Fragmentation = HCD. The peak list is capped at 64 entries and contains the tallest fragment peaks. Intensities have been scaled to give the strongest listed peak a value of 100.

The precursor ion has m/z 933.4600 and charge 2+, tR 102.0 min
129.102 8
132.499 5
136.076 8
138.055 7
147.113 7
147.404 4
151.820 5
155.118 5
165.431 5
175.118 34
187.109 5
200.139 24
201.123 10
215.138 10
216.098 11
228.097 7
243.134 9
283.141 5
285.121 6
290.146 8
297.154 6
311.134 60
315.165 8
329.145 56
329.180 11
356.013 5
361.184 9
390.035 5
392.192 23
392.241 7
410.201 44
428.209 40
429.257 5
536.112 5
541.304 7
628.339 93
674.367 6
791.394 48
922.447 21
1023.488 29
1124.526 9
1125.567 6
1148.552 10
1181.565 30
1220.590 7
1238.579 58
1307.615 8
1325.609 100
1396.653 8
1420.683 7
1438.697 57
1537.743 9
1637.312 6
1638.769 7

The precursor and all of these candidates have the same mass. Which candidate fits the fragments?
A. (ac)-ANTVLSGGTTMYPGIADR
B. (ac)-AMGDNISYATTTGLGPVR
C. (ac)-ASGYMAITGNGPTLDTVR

Answer: A
How many b and y ions match? 17 for A, 1 for B and 1 for C.

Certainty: 99%
Labelled peaks: 175.118: y1, 290.146: y2, 361.184: y3, 791.394: y7, 922.447: y8, 1023.488: y9, 1124.526: y10, 1181.565: y11, 1325.609: y13, 1438.697: y14, 1537.743: y15, 228.097: b2, 329.145: b3, 428.209: b4, 541.304: b5, 628.339: b6, 1238.579: b12, 1220.590: y12-H2O, 1307.615: y13-H2O, 1420.683: y14-H2O, 311.134: b3-H2O, 410.201: b4-H2O, 201.123: TV internal, 216.098: NT internal, 297.154: NTV-H2O internal, 315.165: NTV internal, 136.076: imm(Y)